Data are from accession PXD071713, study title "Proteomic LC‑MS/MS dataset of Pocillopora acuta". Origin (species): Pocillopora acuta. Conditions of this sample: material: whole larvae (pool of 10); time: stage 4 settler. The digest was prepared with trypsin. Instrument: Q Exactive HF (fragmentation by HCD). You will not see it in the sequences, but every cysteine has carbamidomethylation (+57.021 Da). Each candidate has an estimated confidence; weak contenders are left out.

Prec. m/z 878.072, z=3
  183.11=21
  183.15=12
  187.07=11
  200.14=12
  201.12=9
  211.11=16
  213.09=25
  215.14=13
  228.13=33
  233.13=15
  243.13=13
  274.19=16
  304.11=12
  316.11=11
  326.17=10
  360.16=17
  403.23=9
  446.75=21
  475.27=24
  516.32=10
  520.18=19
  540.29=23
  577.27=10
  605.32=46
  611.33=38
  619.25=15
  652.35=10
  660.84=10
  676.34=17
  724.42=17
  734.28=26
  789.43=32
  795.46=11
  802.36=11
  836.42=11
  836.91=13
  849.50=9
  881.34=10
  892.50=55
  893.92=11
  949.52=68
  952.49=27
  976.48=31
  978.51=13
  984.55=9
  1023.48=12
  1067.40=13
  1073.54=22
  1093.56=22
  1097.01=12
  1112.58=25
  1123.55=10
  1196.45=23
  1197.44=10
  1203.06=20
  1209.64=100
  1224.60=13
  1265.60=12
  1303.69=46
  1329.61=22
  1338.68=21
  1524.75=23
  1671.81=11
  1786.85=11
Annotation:
  274.19 y2
  403.23 y3
  540.29 y4
  611.33 y5
  724.42 y6
  795.46 y7
  892.50 y8
  446.75 y8^2+
  949.52 y9
  475.27 y9^2+
  1112.58 y10
  1209.64 y11
  605.32 y11^2+
  1338.68 y12
  1524.75 y14
  1671.81 y15
  836.42 y15^2+
  1786.85 y16
  893.92 y16^2+
  1023.48 y18^2+
  1097.01 y19^2+
  1203.06 y21^2+
  802.36 y21^3+
  228.13 b2
  660.84 y12-H2O^2+
  211.11 b2-NH3
  200.14 a2
  187.07 GE internal
  213.09 PD internal
  316.11 GEE internal
  360.16 PDF internal
  520.18 PDFC internal
  734.28 PDFCVD internal
Ranking:
#1 LNPDFCVDFGEEPYGPALAHEVR (secure)
Modified residues: only the fixed ones
Calculated mass: 2631.2064 Da
Intensity explained: 61%
Bond coverage: 17 of 22
Neutral mass: 2631.194 Da